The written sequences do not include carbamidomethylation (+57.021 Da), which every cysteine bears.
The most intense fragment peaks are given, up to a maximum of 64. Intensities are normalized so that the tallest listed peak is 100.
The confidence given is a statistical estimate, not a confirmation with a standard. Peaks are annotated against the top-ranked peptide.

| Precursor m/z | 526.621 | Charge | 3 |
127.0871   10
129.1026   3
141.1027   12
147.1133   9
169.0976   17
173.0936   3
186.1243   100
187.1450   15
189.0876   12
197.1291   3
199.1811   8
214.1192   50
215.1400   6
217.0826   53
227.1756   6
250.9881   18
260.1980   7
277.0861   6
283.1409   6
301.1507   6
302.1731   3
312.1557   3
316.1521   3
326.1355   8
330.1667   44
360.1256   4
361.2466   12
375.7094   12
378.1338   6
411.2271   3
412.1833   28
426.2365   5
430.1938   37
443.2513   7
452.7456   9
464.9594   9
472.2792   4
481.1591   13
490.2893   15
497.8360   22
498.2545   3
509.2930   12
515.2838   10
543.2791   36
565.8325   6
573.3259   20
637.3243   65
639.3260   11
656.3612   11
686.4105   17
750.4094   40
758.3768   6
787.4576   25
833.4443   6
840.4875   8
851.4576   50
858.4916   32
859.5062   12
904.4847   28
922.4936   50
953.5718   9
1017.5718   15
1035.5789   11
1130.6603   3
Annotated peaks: 147.1133 (y1+); 260.1980 (y2+); 361.2466 (y3+); 490.2893 (y4+); 637.3243 (y5+); 750.4094 (y6+); 375.7094 (y6++); 851.4576 (y7+); 426.2365 (y7++); 922.4936 (y8+); 1035.5789 (y9+); 214.1192 (b2+); 301.1507 (b3+); 430.1938 (b4+); 543.2791 (b5+); 656.3612 (b6+); 129.1026 (y1-H2O+); 472.2792 (y4-H2O+); 573.3259 (y5-CH4SO+); 686.4105 (y6-CH4SO+); 787.4576 (y7-CH4SO+); 833.4443 (y7-H2O+); 858.4916 (y8-CH4SO+); 904.4847 (y8-H2O+); 452.7456 (y8-H2O++); 1017.5718 (y9-H2O+); 509.2930 (y9-H2O++); 1130.6603 (y10-H2O+); 565.8325 (y10-H2O++); 283.1409 (b3-H2O+); 412.1833 (b4-H2O+); 186.1243 (a2+); 515.2838 (a5+); 173.0936 (int(AT)); 187.1450 (int(TI-CO)); 189.0876 (int(SE-CO)); 197.1291 (int(TI-H2O)); 199.1811 (int(II-CO)); 215.1400 (int(TI)); 217.0826 (int(SE)); 227.1756 (int(II)); 277.0861 (int(M(+15.99)E)); 312.1557 (int(SEI-H2O)); 316.1521 (int(VSE)); 330.1667 (int(SEI)); 360.1256 (int(M(+15.99)ET-H2O)); 378.1338 (int(M(+15.99)ET)); 443.2513 (int(SEII))
Sequences that fit:
- NVSEIIATIM(+15.99)ETLK - very strong
Calculated mass: 1576.8382 Da; Share of listed intensity explained: 85%; Cleavages seen: 12 of 13; Order not shown by the fragments: N1-V2

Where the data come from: Sample organism: Homo sapiens. The protein sample was treated with trypsin for digestion. Spectra were acquired by HCD fragmentation.